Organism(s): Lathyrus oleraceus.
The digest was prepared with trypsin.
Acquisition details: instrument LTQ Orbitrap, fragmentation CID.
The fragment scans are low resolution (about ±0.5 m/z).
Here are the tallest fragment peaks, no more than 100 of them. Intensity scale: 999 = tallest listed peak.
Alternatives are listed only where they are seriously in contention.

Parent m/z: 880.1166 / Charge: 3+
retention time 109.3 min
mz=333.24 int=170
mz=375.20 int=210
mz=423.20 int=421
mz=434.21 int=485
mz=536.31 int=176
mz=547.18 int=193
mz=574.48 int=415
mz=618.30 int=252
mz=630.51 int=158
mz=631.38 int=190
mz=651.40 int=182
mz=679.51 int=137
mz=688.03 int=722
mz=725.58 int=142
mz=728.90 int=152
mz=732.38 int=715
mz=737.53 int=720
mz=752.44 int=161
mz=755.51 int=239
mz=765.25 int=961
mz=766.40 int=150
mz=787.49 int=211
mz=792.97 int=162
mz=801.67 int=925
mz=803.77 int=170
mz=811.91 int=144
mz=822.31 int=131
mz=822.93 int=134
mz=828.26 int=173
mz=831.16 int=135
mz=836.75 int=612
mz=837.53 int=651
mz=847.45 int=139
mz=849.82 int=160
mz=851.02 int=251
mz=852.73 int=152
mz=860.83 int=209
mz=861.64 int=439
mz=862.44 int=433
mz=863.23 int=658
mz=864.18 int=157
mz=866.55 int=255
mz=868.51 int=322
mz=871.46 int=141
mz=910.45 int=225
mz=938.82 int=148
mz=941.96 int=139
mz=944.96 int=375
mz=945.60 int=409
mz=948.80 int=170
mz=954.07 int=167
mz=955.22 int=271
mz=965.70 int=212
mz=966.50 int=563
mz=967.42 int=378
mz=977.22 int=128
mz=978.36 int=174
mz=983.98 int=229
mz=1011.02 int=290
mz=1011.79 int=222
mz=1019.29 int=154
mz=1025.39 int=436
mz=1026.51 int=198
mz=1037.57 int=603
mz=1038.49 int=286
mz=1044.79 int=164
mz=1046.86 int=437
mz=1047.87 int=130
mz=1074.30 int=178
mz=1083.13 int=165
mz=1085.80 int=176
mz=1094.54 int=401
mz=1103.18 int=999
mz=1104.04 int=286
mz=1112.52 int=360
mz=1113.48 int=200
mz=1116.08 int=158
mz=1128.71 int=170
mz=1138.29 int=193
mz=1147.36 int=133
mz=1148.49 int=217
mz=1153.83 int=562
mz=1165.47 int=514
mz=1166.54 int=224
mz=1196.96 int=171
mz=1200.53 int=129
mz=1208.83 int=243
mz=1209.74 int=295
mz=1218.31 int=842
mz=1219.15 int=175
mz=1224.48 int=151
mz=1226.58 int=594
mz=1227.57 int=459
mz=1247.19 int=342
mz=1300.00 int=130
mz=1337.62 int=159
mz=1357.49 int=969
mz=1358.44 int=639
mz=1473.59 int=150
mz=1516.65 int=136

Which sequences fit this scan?
#1 VFVQPHYLENFVQASFNALTEGK (confidence 0.99)

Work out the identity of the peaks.
1103.18	b19^2+
765.25	y20^3+
801.67	b13^2+
1218.31	b21^2+
688.03	b11^2+
737.53	b12^2+
732.38	y7
836.75	b14^2+
1037.57	y10
966.50	y9
1153.83	b20^2+
1165.47	y11
434.21	y4
1046.86	b18^2+
967.42	y9 iso1
1011.02	b17^2+
1038.49	y10 iso1
618.30	y6
1166.54	y11 iso1
547.18	y5
333.24	y3
954.07	b16^2+
1083.13	y19^2+
871.46	b7
1147.36	y20^2+